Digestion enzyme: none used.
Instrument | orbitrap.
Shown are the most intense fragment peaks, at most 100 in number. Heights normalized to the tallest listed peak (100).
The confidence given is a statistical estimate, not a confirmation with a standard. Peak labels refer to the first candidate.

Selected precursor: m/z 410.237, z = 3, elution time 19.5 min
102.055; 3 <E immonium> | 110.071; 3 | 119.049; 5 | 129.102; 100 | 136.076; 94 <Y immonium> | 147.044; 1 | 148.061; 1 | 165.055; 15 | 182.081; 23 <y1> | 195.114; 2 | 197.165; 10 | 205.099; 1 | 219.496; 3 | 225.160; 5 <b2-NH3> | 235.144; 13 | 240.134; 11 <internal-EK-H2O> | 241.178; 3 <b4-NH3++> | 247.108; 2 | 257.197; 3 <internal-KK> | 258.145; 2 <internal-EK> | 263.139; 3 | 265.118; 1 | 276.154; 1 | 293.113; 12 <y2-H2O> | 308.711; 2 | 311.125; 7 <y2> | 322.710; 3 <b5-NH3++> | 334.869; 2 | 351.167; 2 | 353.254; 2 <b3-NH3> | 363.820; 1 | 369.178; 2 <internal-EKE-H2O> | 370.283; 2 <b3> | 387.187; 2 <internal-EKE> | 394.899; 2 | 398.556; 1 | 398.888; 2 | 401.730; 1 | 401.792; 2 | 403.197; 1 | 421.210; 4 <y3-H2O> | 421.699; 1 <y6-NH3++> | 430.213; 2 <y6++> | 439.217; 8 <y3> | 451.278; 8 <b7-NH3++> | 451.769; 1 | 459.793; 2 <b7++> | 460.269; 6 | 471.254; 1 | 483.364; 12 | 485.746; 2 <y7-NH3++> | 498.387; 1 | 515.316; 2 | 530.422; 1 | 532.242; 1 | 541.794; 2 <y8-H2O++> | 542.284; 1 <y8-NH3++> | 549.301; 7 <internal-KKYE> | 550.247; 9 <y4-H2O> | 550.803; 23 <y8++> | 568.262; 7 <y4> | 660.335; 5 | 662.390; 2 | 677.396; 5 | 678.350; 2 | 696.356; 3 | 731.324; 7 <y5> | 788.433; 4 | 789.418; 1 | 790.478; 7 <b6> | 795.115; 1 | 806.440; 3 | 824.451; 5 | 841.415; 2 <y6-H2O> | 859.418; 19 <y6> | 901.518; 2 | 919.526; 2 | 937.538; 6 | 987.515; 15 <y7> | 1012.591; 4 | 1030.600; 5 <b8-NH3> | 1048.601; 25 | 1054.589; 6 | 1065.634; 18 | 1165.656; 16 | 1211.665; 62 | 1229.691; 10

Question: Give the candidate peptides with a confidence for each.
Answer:
#1 KLKKYEKEY (0.99)